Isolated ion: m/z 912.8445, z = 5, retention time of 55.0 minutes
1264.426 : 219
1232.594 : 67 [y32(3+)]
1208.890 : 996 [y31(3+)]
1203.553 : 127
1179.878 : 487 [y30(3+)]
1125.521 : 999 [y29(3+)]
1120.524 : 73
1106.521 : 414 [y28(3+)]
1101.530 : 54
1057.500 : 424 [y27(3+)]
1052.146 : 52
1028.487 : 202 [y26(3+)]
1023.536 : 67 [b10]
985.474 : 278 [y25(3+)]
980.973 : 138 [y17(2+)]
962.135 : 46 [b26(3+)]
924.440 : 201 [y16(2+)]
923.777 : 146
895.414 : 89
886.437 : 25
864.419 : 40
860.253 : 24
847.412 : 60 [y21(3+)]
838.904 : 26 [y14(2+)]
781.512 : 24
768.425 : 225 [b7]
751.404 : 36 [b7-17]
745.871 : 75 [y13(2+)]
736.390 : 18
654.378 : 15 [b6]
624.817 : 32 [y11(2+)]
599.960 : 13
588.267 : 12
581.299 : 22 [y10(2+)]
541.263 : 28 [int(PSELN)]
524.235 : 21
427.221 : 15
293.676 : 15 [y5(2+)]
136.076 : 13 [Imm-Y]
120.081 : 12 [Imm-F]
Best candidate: KVPSELNPASYGFSEADLDREFFIGNWNQSGFLEEGRPTR, probability 90%
Modified residues: none
Chemical formula: C204H299N55O65
Intensity explained: 84%
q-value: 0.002

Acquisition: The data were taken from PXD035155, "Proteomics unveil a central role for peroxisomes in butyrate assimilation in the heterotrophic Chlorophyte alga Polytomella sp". Organism(s): Polytomella sp. SAG 198.80. Recorded for this sample: strain: SAG 198.80; material: cells; medium: HBP medium with butyrate (1 gC/L); time: exponential growth phase. Proteins were digested with trypsin. Instrument = Q Exactive HF.